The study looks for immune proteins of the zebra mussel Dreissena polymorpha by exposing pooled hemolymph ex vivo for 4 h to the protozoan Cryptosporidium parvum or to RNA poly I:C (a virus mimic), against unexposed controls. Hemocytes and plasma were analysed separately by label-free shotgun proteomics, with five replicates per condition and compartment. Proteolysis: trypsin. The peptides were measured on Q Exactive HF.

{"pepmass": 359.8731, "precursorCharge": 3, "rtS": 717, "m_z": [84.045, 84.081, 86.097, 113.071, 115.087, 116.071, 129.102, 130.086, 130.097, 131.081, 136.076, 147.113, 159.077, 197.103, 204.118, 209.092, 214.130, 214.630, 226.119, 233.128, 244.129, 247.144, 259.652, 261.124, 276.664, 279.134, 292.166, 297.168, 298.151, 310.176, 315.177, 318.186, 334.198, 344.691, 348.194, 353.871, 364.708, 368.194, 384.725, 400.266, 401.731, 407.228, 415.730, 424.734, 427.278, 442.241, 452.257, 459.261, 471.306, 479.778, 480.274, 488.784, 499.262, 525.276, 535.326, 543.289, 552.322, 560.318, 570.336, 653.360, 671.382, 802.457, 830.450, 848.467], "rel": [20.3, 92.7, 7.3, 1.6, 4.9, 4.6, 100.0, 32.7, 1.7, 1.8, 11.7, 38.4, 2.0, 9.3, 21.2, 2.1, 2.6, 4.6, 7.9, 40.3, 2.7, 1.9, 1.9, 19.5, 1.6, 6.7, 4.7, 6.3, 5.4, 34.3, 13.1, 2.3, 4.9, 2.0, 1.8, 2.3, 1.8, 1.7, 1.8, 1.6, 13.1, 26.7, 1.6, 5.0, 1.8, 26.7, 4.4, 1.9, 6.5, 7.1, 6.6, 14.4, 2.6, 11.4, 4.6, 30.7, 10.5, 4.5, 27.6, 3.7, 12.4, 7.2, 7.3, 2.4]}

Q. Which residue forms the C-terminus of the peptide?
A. Lysine [K].

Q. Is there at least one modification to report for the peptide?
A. None to report.

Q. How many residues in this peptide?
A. 9 amino acid residues.

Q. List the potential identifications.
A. TGRLDKPYK
Assignment confidence: 99%

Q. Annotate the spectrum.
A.
84.081,imm. K-NH3
86.097,imm. L/I
129.102,y1-H2O+
130.086,y1-NH3+
131.081,a2+
136.076,imm. Y
147.113,y1+
159.077,b2+
204.118,y3++
214.630,b4++
259.652,y4-NH3++
292.166,y2-H2O+
297.168,b3-H2O+
298.151,b3-NH3+
310.176,y2+
315.177,b3+
353.871,precursor-H2O+++
384.725,b7++
407.228,y3+
442.241,GRLD internal
479.778,y8-H2O++
480.274,y8-NH3++
488.784,y8++
525.276,b5-H2O+
535.326,y4+
543.289,b5+
671.382,b6+

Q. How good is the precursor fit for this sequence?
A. The error is -0.3 ppm, given a calculated m/z of 359.8732.

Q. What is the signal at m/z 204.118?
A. m/z 204.118 corresponds to y3++, i.e. the last 3 residues (PYK), charge 2+.